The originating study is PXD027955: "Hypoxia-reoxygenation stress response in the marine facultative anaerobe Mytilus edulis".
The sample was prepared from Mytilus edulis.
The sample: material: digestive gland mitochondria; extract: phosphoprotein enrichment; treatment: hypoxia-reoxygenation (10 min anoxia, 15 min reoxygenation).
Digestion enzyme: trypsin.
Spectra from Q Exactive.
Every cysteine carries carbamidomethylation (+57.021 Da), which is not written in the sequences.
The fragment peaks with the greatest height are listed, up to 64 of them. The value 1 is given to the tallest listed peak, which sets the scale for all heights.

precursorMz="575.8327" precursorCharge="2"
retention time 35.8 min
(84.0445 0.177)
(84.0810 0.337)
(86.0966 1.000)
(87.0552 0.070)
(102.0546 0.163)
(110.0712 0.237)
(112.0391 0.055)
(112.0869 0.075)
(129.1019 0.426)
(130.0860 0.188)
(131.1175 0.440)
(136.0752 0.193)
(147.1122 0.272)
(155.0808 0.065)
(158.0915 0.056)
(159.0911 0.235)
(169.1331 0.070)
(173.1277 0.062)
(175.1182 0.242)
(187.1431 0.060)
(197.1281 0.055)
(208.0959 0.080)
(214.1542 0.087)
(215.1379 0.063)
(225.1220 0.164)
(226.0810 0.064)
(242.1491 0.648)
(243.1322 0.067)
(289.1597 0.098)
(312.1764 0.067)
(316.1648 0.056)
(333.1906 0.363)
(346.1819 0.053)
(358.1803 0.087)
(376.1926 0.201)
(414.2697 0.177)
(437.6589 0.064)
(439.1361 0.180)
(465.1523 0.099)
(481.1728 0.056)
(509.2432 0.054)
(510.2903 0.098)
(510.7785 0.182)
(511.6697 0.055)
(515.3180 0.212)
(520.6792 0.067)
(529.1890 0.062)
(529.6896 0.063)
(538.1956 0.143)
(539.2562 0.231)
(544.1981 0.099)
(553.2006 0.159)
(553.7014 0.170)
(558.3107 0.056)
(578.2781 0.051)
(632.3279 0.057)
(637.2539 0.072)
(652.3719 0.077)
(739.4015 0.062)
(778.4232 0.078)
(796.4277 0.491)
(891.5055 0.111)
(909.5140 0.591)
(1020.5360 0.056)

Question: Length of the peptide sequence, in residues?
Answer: It contains 11 residues.

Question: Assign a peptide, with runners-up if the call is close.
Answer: {"LQIGSHTGPIK": "almost certain"}

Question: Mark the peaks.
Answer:
immonium L/I: 86.0966
b2: 242.1491
y9: 909.5140
y8: 796.4277
y1-18: 129.1019
immonium K-17: 84.0810
y1: 147.1122
immonium H: 110.0712
y5: 515.3180
y1-17: 130.0860
y10-17(2+): 510.7785
y4: 414.2697
immonium Q-17: 84.0445
b2-17: 225.1220
y9-18: 891.5055
a2: 214.1542
y8-18: 778.4232
y6: 652.3719
int. GP: 155.0808
y7: 739.4015
y10-17: 1020.5360

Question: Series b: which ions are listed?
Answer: b2.